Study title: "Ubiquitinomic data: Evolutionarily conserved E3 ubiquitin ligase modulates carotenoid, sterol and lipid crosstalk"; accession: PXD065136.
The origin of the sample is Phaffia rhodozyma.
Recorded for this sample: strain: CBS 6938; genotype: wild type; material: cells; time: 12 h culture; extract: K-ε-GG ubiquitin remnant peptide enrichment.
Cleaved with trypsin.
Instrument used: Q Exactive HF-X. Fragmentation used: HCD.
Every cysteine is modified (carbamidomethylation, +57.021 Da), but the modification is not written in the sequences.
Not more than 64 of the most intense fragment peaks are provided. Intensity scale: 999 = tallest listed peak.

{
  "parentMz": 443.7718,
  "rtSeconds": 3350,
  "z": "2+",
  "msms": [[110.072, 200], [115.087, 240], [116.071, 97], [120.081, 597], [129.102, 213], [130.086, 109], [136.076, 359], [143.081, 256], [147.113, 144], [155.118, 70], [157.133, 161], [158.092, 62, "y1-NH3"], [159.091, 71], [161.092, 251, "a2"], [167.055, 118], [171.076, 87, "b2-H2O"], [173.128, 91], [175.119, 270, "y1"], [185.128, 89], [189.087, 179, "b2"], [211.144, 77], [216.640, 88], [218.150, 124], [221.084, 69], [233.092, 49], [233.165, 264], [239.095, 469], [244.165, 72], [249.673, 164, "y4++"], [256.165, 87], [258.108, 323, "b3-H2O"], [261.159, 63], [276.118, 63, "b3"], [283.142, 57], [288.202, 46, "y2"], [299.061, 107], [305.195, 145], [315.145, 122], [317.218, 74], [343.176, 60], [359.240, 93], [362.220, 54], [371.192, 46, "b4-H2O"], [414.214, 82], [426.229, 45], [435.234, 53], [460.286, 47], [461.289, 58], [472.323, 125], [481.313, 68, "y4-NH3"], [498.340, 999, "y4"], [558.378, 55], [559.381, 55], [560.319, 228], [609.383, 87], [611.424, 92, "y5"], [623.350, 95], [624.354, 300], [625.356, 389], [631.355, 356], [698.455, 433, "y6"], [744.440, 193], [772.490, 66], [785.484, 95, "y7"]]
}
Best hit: TSSIPLIR
Conf.: very strong, 99%
Molecular formula: C39H71N11O12; Mass error: +0.8 ppm; Share of listed intensity explained: 31%; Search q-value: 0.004; Protein: Ribosome biogenesis protein YTM1 (YTM1, A0A0F7SKC8); Residues: 407-414; Protein's organism: Phaffia rhodozyma; Neutral mass: 885.529 Da; Termini: one end was not made by the enzyme; Order not fixed by the main ion series: P5-L6